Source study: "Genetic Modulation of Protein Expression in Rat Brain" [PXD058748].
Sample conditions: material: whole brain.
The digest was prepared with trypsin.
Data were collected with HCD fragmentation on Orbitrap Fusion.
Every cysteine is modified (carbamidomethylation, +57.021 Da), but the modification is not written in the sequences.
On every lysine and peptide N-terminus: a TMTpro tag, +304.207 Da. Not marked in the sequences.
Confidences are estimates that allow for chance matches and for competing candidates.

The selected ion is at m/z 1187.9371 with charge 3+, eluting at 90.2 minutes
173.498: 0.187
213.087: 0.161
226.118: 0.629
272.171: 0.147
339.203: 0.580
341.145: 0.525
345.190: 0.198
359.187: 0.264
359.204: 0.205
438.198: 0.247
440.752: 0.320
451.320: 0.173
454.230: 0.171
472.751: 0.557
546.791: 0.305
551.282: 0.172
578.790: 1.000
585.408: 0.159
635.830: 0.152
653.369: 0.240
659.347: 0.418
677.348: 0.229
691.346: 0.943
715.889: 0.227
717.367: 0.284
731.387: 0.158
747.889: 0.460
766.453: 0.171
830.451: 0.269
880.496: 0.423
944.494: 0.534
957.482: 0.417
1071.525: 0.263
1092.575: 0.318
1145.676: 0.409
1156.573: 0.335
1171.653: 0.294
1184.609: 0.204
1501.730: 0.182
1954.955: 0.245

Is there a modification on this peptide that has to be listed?
Yes, the peptide bears oxidation on M1.

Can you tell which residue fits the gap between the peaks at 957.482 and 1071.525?
For a gap of 114.043, the match is asparagine (N), with residue mass 114.043.

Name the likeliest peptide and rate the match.
M(+15.99)QHLNPDPQLIPDQITTDINPECLVSPR
Certainty: 99%
Alternatives: none in contention

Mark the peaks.
213.087  int(PD)
226.118  int(PQ)
272.171  y(2)
339.203  int(PQL)
341.145  int(DPQ)
359.187  b(3) 2+
359.204  y(3)
438.198  int(PDPQ)
454.230  int(DPQL)
472.751  b(5) 2+
551.282  int(PDPQL)
578.790  b(7) 2+
653.369  b(3)-CH4SO
691.346  b(9) 2+
717.367  b(3)
731.387  y(6)
747.889  b(10) 2+
766.453  b(4)-CH4SO
830.451  b(4)
880.496  b(5)-CH4SO
944.494  b(5)
957.482  y(8)
1071.525  y(9)
1092.575  b(7)-CH4SO
1156.573  b(7)
1184.609  y(10)
1501.730  y(13)
1954.955  y(17)

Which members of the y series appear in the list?
y2, y3, y6, y8, y9, y10, y13 and y17.

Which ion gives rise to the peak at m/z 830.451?
What appears at m/z 830.451 is b(4), namely the first 4 residues (MQHL), charge 1+.